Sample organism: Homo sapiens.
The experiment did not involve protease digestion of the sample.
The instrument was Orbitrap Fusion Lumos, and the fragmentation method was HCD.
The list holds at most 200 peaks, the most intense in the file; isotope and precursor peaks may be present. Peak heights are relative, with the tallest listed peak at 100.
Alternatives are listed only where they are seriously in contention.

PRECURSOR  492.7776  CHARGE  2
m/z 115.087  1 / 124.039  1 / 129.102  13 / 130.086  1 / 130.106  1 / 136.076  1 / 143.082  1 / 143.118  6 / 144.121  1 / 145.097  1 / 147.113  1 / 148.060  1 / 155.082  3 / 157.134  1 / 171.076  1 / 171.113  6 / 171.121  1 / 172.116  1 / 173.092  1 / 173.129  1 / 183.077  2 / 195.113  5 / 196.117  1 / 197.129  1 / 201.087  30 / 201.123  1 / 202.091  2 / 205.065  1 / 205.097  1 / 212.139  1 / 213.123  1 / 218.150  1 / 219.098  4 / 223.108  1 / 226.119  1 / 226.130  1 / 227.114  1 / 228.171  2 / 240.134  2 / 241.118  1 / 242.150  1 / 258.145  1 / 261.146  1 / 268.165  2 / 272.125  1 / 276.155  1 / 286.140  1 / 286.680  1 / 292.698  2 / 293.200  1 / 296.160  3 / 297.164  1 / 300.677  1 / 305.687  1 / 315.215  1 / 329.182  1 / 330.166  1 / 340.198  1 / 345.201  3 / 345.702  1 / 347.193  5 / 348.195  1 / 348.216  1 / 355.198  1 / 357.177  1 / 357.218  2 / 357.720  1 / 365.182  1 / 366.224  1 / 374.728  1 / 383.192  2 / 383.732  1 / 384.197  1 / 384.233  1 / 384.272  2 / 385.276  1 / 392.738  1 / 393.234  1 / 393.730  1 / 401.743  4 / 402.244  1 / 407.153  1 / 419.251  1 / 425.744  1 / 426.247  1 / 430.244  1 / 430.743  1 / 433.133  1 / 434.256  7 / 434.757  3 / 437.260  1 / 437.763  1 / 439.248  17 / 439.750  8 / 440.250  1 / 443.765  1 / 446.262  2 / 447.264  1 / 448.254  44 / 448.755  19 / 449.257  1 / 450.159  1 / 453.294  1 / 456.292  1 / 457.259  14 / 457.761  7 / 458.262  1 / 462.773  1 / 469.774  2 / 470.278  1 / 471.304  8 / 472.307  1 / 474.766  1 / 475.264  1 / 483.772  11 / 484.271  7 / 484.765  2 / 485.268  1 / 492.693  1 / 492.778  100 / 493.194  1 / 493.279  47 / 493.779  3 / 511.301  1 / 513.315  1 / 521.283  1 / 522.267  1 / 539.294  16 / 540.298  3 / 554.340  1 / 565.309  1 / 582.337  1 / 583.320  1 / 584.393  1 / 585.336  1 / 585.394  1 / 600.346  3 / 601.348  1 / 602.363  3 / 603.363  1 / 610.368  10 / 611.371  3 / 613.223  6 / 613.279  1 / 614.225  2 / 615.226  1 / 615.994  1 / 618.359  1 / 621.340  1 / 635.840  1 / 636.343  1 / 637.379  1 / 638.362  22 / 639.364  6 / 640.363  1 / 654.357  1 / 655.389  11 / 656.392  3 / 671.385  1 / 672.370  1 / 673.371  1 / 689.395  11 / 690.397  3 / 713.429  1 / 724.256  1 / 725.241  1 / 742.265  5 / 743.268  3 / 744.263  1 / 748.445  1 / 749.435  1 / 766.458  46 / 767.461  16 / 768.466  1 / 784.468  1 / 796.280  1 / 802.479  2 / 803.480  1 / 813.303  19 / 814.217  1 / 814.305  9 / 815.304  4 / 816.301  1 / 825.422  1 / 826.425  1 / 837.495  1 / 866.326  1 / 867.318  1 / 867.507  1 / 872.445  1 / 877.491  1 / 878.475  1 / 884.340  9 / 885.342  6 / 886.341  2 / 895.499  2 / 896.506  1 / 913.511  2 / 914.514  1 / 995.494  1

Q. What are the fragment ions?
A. y2 at 219.098, y3 at 347.193, y4 at 446.262, y5 at 602.363, y6 at 689.395, y6²⁺ at 345.201, y7 at 802.479, y7²⁺ at 401.743, y8²⁺ at 437.260, b2 at 183.077, b3 at 296.160, b4 at 383.192, b5 at 539.294, b6 at 638.362, b7 at 766.458, b7²⁺ at 383.732, b8 at 895.499, b8²⁺ at 448.254, y2-H2O at 201.087, y3-H2O at 329.182, y3-NH3 at 330.166, y5-NH3 at 585.336, y6-H2O at 671.385, y6-NH3 at 672.370, y7-H2O at 784.468, y7-H2O²⁺ at 392.738, y7-NH3²⁺ at 393.234, b4-H2O at 365.182, b5-H2O at 521.283, b5-NH3 at 522.267, b5-H2O²⁺ at 261.146, b6-NH3 at 621.340, b7-H2O at 748.445, b7-NH3 at 749.435, b7-H2O²⁺ at 374.728, b8-H2O at 877.491, b8-NH3 at 878.475, b8-H2O²⁺ at 439.248, a2 at 155.082, a3 at 268.165, a4 at 355.198, a5 at 511.301, a6 at 610.368, a8 at 867.507, precursor-H2O²⁺ at 483.772, precursor²⁺ at 492.778, int. LS-CO at 173.129, int. LS at 201.123, int. VK at 228.171, int. KE-H2O at 240.134, int. KE at 258.145, int. RVK at 384.272, int. LSRV at 456.292, int. SRVK at 471.304, int. RVKE at 513.315, y2-H2O+i at 202.091, b3+i at 297.164, y6²⁺+i at 345.702, y3+i at 348.195, b4+i at 384.197, b7²⁺+i at 384.233, int. RVK+i at 385.276, y7²⁺+i at 402.244, y8²⁺+i at 437.763, b8-H2O²⁺+i at 439.750, b8-H2O²⁺+2i at 440.250, y4+i at 447.264, b8²⁺+i at 448.755, b8²⁺+2i at 449.257, int. SRVK+i at 472.307, precursor-H2O²⁺+i at 484.271, precursor²⁺+i at 493.279, precursor²⁺+2i at 493.779, b5+i at 540.298, y5+i at 603.363, a6+i at 611.371, b6+i at 639.364, b6+2i at 640.363, y6-NH3+i at 673.371, y6+i at 690.397, b7+i at 767.461, b7+2i at 768.466, y7+i at 803.480, b8+i at 896.506

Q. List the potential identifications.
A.
  [-17.0265]-QALSRVKEA (prob. 99%)

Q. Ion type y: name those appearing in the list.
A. y2, y3, y4, y5, y6, y7 and y8.